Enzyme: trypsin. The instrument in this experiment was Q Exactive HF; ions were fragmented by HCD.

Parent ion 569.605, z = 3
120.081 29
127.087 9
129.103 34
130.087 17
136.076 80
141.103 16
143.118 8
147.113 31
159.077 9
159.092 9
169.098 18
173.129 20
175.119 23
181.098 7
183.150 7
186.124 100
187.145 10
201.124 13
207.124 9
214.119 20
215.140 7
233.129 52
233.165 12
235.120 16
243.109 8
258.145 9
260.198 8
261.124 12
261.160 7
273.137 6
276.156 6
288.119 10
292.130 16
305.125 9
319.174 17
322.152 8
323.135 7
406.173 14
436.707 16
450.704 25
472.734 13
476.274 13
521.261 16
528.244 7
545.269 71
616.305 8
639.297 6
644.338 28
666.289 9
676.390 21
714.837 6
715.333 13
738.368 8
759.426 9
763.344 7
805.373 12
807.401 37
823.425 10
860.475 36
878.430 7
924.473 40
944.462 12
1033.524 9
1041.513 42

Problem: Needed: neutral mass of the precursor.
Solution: The m/z less the proton mass (1.00728), all multiplied by 3, is 1705.793 Da.

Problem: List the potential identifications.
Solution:
#1 PYQNYPHYVPEGSR: high, 99%

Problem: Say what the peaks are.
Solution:
* 136.076 = imm(Y)
* 175.119 = y1
* 207.124 = int. PH-28
* 233.129 = a2
* 235.120 = int. PH
* 243.109 = int. QN
* 261.124 = b2
* 273.137 = y5^2+
* 292.130 = int. YQ
* 319.174 = y3
* 406.173 = int. YQN
* 450.704 = b7^2+
* 472.734 = y8^2+
* 521.261 = y9^2+
* 528.244 = y5-17
* 545.269 = y5
* 644.338 = y6
* 666.289 = b5
* 714.837 = y12-18^2+
* 715.333 = y12-17^2+
* 763.344 = b6
* 805.373 = y13^2+
* 807.401 = y7
* 944.462 = y8
* 1041.513 = y9

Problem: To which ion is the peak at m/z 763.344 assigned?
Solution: The peak at m/z 763.344 belongs to b6, i.e. the first 6 residues (PYQNYP), charge 1+.

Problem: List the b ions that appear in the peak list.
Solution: b2, b5, b6 and b7.